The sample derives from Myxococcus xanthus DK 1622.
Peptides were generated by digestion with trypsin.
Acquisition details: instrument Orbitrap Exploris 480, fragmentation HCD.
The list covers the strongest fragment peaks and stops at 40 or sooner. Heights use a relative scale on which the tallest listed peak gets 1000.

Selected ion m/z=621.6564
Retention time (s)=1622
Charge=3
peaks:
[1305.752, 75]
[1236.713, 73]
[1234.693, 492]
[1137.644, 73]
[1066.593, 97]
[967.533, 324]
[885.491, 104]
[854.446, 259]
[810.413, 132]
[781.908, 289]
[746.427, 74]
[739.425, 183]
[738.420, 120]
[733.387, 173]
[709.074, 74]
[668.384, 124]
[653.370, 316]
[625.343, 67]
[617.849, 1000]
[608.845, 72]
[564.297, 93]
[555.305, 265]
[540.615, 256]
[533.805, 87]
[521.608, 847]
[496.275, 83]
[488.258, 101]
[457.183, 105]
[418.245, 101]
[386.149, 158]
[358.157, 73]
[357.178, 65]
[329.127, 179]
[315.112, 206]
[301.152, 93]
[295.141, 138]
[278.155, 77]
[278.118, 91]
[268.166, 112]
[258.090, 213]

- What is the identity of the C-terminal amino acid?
  Arginine (R).

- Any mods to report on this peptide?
  The answer is yes: carbamidomethylation on C6.

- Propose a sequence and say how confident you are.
  ATAGPC(+57.02)APAVLDALHTAAR
Reliability: 99%
Close rivals: none in contention

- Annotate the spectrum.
  617.849 [y12(2+)] | 1234.693 [y12] | 967.533 [y9] | 653.370 [y13(2+)] | 781.908 [y15(2+)] | 555.305 [y5] | 854.446 [y8] | 540.615 [y16(3+)] | 258.090 [PC(+57.02) internal] | 315.112 [GPC(+57.02) internal] | 739.425 [y7] | 329.127 [PC(+57.02)A internal] | 733.387 [y14(2+)] | 386.149 [AGPC(+57.02) internal] | 810.413 [y16(2+)] | 668.384 [y6] | 268.166 [PAV internal] | 418.245 [y4] | 1066.593 [y10] | 564.297 [y17(3+)] | 301.152 [b4] | 533.805 [y10(2+)] | 496.275 [PAVLD internal] | 278.155 [y5(2+)] | 1305.752 [y13] | 1137.644 [y11] | 608.845 [y12-H2O(2+)]